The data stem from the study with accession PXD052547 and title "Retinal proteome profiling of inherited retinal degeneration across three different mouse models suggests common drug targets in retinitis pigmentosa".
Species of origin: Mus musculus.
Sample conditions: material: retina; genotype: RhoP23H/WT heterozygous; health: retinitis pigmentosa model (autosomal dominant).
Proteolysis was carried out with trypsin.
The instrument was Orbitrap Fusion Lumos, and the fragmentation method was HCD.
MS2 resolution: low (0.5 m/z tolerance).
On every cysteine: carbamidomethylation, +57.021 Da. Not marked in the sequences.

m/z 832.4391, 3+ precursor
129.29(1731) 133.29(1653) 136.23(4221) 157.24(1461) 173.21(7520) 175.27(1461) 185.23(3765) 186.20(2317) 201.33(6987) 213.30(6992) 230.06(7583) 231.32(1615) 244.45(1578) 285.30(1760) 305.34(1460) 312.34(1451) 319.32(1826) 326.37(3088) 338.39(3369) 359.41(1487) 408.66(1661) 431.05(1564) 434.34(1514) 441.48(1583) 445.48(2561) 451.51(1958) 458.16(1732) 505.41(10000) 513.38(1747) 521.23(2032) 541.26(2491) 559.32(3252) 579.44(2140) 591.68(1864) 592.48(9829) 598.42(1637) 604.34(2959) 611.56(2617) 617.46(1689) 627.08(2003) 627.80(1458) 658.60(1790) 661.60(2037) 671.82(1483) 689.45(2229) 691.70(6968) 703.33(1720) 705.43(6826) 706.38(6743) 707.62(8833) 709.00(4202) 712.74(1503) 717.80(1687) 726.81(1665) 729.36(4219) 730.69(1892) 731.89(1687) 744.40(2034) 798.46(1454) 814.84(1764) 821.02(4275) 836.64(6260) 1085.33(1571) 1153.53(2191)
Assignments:
y3 +ASK 305.34
y4 +E 434.34
y5 +A 505.41
y6 +V 604.34
y15^2 836.64
y20^2 1085.33
b2 +VI 213.30
b3 +L 326.37
b15^2 821.02
y1-18 129.29
y12-18^2 617.46
a2 185.23
b13-18^2 or y7 691.70
immonium Y 136.23
ID: VILPVSVDEYQVGQLYSVAEASK via the M+1 peak [55%] or VILPVSVDEYQVGQ[Deamidated]LYSVAEASK [30%]
Either deamidation, or the instrument picked a heavier isotope.
Taxon: Mus musculus | Precursor neutral mass: 2494.295 Da (M+1 peak)